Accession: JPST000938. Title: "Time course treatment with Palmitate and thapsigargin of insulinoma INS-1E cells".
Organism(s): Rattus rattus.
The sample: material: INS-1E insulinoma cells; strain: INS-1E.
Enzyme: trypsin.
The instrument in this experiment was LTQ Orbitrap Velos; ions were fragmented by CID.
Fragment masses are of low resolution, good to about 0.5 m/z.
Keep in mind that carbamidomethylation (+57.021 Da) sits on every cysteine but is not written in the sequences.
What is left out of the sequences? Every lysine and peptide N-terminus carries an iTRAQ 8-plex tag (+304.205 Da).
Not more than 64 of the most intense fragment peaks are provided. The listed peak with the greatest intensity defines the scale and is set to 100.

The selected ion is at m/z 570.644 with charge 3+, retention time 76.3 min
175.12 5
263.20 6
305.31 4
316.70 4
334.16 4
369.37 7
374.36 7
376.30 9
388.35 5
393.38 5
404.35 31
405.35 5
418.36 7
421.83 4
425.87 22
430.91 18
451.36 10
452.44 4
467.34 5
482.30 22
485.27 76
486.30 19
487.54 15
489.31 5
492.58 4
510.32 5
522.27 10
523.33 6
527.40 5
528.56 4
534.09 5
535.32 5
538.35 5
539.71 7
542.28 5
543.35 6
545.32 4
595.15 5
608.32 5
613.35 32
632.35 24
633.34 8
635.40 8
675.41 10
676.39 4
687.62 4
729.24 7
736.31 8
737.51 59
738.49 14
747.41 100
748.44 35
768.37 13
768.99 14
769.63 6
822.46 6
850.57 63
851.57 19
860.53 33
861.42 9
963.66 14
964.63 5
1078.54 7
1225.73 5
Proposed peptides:
1. VFGELLDM[Oxidation]PNVR (prob. 99%)
Chemical formula: C69[13C]7H124N19[15N]O22S
Explained intensity: 76%
Bonds covered: 9 of 11
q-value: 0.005
Order taken from the database: F2-G3, N10-V11
Fragment assignments:
175.12 5 y(1)
263.20 6 ?
305.31 4 ?
316.70 4 y(5)^2
334.16 4 ?
369.37 7 ?
374.36 7 y(6)^2
376.30 9 a(1)
388.35 5 y(3)
393.38 5 ?
404.35 31 b(1)
405.35 5 b(1) iso1
418.36 7 ?
421.83 4 ?
425.87 22 b(5)^2
430.91 18 y(7)^2
451.36 10 ?
452.44 4 ?
467.34 5 y(4)-H2O
482.30 22 b(6)^2
485.27 76 y(4)
486.30 19 y(4) iso1
487.54 15 ?
489.31 5 ?
492.58 4 ?
510.32 5 ?
522.27 10 ?
523.33 6 ?
527.40 5 ?
528.56 4 ?
534.09 5 ?
535.32 5 ?
538.35 5 ?
539.71 7 ?
542.28 5 ?
543.35 6 ?
545.32 4 ?
595.15 5 ?
608.32 5 b(3)
613.35 32 b(8)^2
632.35 24 y(5)
633.34 8 y(5) iso1
635.40 8 ?
675.41 10 ?
676.39 4 ?
687.62 4 ?
729.24 7 ?
736.31 8 ?
737.51 59 b(4)
738.49 14 b(4) iso1
747.41 100 y(6)
748.44 35 y(6) iso1
768.37 13 b(11)^2
768.99 14 ?
769.63 6 ?
822.46 6 ?
850.57 63 b(5)
851.57 19 b(5) iso1
860.53 33 y(7)
861.42 9 y(7) iso1
963.66 14 b(6)
964.63 5 b(6) iso1
1078.54 7 b(7)
1225.73 5 b(8)